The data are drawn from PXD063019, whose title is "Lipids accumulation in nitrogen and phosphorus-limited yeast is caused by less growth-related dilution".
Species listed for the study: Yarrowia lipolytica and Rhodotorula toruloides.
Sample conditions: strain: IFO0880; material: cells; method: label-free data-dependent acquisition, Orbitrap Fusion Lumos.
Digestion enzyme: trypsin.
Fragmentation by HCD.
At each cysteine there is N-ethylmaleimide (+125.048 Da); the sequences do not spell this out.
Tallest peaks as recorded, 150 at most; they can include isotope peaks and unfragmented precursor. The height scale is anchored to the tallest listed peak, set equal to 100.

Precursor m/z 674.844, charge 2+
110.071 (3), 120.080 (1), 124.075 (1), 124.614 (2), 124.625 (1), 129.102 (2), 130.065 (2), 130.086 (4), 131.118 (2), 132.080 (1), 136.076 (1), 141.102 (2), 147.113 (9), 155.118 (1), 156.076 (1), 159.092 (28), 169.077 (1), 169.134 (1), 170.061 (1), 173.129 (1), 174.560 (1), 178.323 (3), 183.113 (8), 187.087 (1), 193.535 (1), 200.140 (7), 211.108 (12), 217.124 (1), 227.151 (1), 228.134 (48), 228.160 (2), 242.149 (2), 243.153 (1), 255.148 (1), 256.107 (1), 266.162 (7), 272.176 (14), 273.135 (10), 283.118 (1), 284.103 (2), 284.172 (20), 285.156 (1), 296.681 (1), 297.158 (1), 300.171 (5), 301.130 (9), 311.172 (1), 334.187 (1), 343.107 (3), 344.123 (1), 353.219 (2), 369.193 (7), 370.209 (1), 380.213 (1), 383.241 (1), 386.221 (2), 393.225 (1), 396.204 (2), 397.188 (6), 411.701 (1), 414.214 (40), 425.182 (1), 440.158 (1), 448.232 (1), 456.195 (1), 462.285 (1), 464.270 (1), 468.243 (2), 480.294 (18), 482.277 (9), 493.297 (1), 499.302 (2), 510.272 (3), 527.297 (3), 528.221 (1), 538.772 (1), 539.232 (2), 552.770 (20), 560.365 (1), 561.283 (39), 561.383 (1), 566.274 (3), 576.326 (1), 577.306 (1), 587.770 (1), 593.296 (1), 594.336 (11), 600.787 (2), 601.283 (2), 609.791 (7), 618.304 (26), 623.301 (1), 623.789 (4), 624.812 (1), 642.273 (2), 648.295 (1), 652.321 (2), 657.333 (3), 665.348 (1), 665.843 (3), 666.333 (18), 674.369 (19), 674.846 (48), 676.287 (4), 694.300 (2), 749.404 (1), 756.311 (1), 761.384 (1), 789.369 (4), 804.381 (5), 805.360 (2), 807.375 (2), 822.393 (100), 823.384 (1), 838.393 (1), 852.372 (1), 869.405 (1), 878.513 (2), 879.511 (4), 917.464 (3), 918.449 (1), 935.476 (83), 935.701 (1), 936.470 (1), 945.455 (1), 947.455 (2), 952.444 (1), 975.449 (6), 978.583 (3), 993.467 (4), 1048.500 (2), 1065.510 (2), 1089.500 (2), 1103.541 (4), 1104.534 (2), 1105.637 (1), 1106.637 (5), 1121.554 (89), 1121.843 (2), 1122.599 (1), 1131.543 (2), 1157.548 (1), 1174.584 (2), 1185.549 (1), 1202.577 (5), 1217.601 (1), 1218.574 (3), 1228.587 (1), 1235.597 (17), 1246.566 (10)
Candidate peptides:
- INWICNPVHK, very high
PTMs: only the fixed ones | Calculated mass: 1347.6758 Da | Observed mass: 1347.673 Da
Fragment matches: 147.11: y1; 284.17: y2; 383.24: y3; 480.29: y4; 594.34: y5; 822.39: y6; 411.70: y6 2+; 935.48: y7; 468.24: y7 2+; 1121.55: y8; 561.28: y8 2+; 1235.60: y9; 618.30: y9 2+; 228.13: b2; 414.21: b3; 527.30: b4; 869.41: b6; 1065.51: b8; 1202.58: b9; 129.10: y1-H2O; 130.09: y1-NH3; 266.16: y2-H2O; 462.29: y4-H2O; 577.31: y5-NH3; 805.36: y6-NH3; 918.45: y7-NH3; 552.77: y8-NH3 2+; 1218.57: y9-NH3; 609.79: y9-NH3 2+; 211.11: b2-NH3; 396.20: b3-H2O; 397.19: b3-NH3; 510.27: b4-NH3; 852.37: b6-NH3; 1048.50: b8-NH3; 1185.55: b9-NH3; 200.14: a2; 386.22: a3; 499.30: a4; 1174.58: a9; 665.84: precursor-H2O 2+; 666.33: precursor-NH3 2+; 674.85: precursor 2+; 272.18: int. WI-CO; 273.14: int. NW-CO; 300.17: int. WI; 301.13: int. NW; 311.17: int. NPV; 334.19: int. PVH; 343.11: int. CN; 440.16: int. CNP; 448.23: int. NPVH; 456.20: int. ICN; 539.23: int. CNPV; 642.27: int. NWIC; 110.07: H immonium; 159.09: W immonium